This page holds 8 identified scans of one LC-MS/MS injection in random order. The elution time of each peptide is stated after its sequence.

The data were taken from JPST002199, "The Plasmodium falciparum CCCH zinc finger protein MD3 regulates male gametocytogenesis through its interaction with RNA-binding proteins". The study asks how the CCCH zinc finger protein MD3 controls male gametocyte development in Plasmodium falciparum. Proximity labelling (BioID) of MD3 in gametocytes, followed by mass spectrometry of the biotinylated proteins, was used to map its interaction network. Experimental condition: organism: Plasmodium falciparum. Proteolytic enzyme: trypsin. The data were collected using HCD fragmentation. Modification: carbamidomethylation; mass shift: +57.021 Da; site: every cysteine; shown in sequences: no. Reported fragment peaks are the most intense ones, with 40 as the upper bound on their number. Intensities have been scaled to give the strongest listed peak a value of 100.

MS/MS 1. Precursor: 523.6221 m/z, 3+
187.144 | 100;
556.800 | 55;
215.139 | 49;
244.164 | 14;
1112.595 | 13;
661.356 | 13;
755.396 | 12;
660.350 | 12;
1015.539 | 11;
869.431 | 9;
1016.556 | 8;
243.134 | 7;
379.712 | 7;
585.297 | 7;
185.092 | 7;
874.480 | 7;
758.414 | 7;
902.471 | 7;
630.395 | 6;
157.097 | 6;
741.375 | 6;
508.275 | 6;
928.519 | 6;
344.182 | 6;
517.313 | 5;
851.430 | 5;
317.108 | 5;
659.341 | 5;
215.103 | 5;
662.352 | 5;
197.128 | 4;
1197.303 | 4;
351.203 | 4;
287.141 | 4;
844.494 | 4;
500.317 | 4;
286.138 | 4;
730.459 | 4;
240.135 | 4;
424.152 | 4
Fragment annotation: 157.097 is PS-CO internal, 185.092 is PS internal, 187.144 is a(2), 197.128 is b(2)-H2O, 215.139 is b(2), 243.134 is IE internal, 244.164 is y(2), 344.182 is b(3), 500.317 is y(4), 508.275 is y(9) 2+, 556.800 is y(10) 2+, 928.519 is y(8), 1015.539 is y(9), 1112.595 is y(10)
Rank 1: TIEIPSGEEIKQPK
Conf.: almost certain, 99%
tR = 26.3 min

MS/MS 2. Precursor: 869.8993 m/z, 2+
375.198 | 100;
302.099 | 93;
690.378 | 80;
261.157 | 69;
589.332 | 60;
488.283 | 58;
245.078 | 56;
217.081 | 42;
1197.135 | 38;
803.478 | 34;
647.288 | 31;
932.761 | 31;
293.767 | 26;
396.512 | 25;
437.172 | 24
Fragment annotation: 217.081 is a(2), 245.078 is b(2), 261.157 is y(2), 302.099 is b(3), 375.198 is y(3), 488.283 is y(4), 589.332 is y(5), 690.378 is y(6)
Rank 1: DEGYNNENITTLNNK
Conf.: almost certain, 99%
tR = 23.1 min

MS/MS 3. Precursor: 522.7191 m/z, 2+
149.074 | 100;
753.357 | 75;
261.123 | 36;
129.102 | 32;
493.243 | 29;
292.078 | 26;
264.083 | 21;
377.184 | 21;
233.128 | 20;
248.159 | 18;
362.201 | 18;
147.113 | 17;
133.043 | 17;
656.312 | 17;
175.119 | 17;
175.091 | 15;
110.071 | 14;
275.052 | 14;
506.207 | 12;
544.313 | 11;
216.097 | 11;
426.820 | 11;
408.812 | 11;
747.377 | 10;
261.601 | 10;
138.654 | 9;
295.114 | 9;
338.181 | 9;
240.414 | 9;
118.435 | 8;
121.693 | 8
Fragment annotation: 129.102 is y(1)-H2O, 133.043 is immonium C(cam), 147.113 is y(1), 248.159 is y(2), 264.083 is a(2), 292.078 is b(2), 362.201 is y(3), 377.184 is y(6) 2+, 493.243 is y(4), 506.207 is PYMN internal, 656.312 is y(5), 753.357 is y(6)
Rank 1: MCPYMNTK
Conf.: almost certain, 99%
tR = 19.7 min

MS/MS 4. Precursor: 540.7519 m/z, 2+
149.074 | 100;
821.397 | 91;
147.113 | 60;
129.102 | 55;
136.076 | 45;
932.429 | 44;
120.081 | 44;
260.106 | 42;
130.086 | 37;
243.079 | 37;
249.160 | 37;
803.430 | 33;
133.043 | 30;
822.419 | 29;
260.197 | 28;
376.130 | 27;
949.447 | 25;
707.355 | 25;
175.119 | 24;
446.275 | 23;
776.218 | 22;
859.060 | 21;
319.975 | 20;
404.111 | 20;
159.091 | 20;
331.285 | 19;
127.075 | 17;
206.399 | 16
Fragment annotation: 129.102 is y(1)-H2O, 130.086 is y(1)-NH3, 133.043 is immonium C(cam), 147.113 is y(1), 159.091 is immonium W, 243.079 is b(2)-NH3, 260.106 is b(2), 260.197 is y(2), 376.130 is NTC internal, 446.275 is y(3), 707.355 is y(5), 821.397 is y(6), 932.429 is y(7)-NH3
Rank 1: MQNTCWLK
Conf.: almost certain, 99%
tR = 26.1 min

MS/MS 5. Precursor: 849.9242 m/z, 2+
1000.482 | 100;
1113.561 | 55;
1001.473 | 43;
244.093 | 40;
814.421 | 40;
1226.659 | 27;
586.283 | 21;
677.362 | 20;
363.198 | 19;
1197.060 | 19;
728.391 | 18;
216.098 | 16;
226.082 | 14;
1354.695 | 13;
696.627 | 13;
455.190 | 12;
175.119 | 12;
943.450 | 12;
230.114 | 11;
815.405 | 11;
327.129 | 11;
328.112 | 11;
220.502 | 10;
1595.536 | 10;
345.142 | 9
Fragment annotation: 175.119 is y(1), 216.098 is a(2), 226.082 is b(2)-H2O, 230.114 is TQ internal, 244.093 is b(2), 327.129 is b(3)-H2O, 328.112 is b(3)-NH3, 345.142 is b(3), 363.198 is y(3), 455.190 is b(4)-H2O, 586.283 is b(5), 677.362 is y(6), 728.391 is y(13) 2+, 814.421 is y(7), 943.450 is y(8), 1000.482 is y(9), 1113.561 is y(10), 1226.659 is y(11), 1354.695 is y(12)
Rank 1: NETQLLGEHTNVSTR
Conf.: almost certain, 99%
tR = 22.4 min

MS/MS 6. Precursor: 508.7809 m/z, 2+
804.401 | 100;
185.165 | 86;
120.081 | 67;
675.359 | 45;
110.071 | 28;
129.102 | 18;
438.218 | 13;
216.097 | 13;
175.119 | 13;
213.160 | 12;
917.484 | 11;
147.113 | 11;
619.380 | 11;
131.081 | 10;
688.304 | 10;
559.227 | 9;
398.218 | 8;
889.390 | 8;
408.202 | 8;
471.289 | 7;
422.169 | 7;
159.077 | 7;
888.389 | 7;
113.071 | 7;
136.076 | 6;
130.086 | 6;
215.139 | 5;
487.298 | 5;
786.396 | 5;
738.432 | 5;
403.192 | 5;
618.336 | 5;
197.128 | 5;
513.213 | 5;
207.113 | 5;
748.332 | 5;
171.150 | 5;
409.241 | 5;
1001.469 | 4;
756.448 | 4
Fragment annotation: 175.119 is y(1), 185.165 is a(2), 213.160 is b(2), 487.298 is y(4), 618.336 is y(5), 675.359 is y(6), 786.396 is y(7)-H2O, 804.401 is y(7), 917.484 is y(8)
Rank 1: VIEGMNVVR
Conf.: almost certain, 99%
Probably co-isolated: GTFSQLSELHCDK, 3+, precursor 507.91. Ions: 147.113 is y(1), 159.077 is b(2), 422.169 is y(3), 559.227 is y(4), 888.389 is y(7), 1001.469 is y(8)
tR = 26.1 min

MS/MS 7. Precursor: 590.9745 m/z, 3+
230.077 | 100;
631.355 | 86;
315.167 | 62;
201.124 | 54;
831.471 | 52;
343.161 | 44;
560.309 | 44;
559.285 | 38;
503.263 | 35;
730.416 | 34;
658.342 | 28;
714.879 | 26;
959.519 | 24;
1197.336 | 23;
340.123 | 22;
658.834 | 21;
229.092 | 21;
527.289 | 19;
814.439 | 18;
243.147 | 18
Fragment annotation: 201.124 is TV internal, 229.092 is NN internal, 230.077 is b(3), 243.147 is NK internal, 315.167 is a(4), 343.161 is b(4), 560.309 is y(5), 631.355 is y(6), 658.342 is y(12) 2+, 714.879 is y(13) 2+, 730.416 is y(7), 814.439 is y(8)-NH3, 831.471 is y(8), 959.519 is y(9)
Rank 1: GGDIINNQQTVAGNNKK
Conf.: almost certain, 99%
tR = 17.6 min

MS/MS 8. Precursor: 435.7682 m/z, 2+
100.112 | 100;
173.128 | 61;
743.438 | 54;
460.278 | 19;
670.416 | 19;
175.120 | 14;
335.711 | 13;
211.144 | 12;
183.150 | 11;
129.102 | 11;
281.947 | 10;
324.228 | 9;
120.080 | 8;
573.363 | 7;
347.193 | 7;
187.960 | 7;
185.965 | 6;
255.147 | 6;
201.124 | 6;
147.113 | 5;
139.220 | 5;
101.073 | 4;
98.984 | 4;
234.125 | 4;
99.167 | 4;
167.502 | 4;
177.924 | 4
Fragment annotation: 129.102 is y(1)-H2O, 147.113 is y(1), 173.128 is a(2), 201.124 is b(2), 324.228 is LPL internal, 335.711 is y(6) 2+, 347.193 is y(3), 460.278 is y(4), 573.363 is y(5), 670.416 is y(6)
Rank 1: SLPLLAEK
Conf.: almost certain, 99%
tR = 31.2 min